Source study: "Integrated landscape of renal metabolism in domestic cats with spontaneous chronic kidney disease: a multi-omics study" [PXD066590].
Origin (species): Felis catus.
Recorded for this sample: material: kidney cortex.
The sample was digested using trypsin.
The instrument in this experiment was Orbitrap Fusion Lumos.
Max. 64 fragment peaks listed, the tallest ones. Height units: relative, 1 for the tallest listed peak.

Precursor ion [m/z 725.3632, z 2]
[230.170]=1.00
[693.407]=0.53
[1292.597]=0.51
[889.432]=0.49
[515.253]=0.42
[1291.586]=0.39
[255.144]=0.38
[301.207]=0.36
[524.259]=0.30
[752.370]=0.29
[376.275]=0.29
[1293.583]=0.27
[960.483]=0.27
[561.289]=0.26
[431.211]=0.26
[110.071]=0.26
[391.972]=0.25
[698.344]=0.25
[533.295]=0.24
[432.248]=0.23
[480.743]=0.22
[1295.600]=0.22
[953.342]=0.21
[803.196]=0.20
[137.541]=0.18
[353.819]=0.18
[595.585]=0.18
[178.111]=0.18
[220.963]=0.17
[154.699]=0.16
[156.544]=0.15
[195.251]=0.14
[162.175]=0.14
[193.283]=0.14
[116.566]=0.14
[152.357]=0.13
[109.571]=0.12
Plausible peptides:
* [+229.1629]-AMEHYVSMPR (secure)
Precursor mass error: +0.8 ppm
Bond coverage: 7 of 9
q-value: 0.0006
Protein match: All-trans-retinol 13,14-reductase (RETSAT, A0ABI7W0M5)
Residues: 422-431
Organism: Felis catus
Precursor neutral mass: 1448.712 Da
Residues whose order the peaks leave open: M8-R10
Ions assigned: 752.37 = y6 | 889.43 = y7 | 301.21 = b1 | 432.25 = b2 | 561.29 = b3 | 698.34 = b4 | 431.21 = b5++ | 960.48 = b6 | 480.74 = b6++ | 524.26 = b7++ | 255.14 = y2-NH3 | 515.25 = b7-H2O++ | 533.30 = a3 | 110.07 = Imm-H | 230.17 = whole tag